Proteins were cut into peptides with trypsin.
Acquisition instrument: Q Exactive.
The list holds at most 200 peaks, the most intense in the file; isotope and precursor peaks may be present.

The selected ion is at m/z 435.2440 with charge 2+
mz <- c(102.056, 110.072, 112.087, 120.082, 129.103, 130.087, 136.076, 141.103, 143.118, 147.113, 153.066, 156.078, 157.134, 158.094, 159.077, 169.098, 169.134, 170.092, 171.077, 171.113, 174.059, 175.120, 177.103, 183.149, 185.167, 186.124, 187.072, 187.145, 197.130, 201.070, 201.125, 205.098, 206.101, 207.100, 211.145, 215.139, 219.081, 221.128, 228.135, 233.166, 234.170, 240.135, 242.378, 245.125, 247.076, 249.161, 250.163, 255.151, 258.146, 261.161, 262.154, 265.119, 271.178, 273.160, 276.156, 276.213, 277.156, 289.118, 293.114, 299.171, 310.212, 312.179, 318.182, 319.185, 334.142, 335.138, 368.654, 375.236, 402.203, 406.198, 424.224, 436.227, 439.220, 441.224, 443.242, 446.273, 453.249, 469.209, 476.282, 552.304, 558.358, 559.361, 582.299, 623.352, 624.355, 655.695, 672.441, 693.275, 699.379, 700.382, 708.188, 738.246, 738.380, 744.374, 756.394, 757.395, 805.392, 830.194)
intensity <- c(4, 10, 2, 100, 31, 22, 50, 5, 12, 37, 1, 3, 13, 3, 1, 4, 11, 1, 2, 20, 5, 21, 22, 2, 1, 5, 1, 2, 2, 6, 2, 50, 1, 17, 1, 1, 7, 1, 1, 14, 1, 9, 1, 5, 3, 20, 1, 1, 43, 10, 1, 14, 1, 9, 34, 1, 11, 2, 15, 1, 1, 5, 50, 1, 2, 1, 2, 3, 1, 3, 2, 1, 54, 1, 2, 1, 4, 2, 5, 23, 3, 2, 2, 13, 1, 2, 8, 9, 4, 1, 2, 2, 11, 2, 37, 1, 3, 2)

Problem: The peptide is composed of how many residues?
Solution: Residues: 7.

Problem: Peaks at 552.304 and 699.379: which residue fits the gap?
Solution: Between the peaks lies a gap of 147.075, matching phenylalanine (F), for which the residue mass is 147.068.

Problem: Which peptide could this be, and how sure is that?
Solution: IGFLYEK
Est. probability: 0.99

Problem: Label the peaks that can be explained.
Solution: imm(F) = 120.082, y3 = 439.220, internal GF = 205.098, imm(Y) = 136.076, b3 = 318.182, y2-H2O = 258.146, y1 = 147.113, y6 = 756.394, y2 = 276.156, y1-H2O = 129.103, y4 = 552.304, y1-NH3 = 130.087, internal GF-CO = 177.103, internal LY-CO = 249.161, b2 = 171.113, internal YE = 293.114, internal YE-CO = 265.119, internal FL-CO = 233.166, a2 = 143.118, internal LY = 277.156, y6-H2O = 738.380, internal FL = 261.161, imm(E) = 102.056, y5 = 699.379, internal LYE = 406.198, internal FLY = 424.224, b3 isotope = 319.185, internal GF isotope = 206.101, internal LY-CO isotope = 250.163, y5 isotope = 700.382, y6 isotope = 757.395, internal FL-CO isotope = 234.170

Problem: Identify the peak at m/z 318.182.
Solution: Assignment for m/z 318.182: b3, i.e. the first 3 residues (IGF), charge 1+.

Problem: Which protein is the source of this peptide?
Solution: exo-alpha-sialidase (HMPREF9195_01908, A0AA87TG14, Treponema medium), residues 646 to 652.

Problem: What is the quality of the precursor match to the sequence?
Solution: Theory gives m/z 435.2420; the error is then +4.6 ppm.